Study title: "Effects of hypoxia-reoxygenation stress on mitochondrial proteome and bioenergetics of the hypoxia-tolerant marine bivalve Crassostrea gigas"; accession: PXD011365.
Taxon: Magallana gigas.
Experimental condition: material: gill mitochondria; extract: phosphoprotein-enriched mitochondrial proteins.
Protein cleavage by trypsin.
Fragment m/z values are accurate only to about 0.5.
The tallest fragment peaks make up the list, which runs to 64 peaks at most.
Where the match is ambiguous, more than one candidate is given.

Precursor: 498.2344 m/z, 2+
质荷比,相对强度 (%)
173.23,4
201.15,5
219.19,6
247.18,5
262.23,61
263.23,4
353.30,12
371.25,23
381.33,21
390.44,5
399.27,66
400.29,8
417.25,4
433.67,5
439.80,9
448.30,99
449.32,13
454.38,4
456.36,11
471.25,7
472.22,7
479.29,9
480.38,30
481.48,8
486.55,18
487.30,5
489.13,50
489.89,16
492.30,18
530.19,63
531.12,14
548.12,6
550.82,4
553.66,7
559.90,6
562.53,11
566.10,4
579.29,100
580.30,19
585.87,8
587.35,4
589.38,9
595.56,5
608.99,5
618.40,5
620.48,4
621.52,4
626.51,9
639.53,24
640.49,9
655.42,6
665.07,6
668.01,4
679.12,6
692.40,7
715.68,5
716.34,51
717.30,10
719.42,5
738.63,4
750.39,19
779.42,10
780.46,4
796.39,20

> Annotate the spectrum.
262.23 = y2 +SR, 448.30 = y3 +W, 579.29 = y4 +M, 692.40 = y5 +I, 779.42 = y6 +S, 417.25 = b4, 399.27 = b4-H2O, 530.19 = b5-H2O, 716.34 = b6-H2O, 489.13 = p-H2O++, 400.29 = b4-H2O isotope, 449.32 = y3 isotope, 531.12 = b5-H2O isotope, 580.30 = y4 isotope, 717.30 = b6-H2O isotope, 780.46 = y6 isotope

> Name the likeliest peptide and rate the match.
ESSIMWSR
Match probability: 99%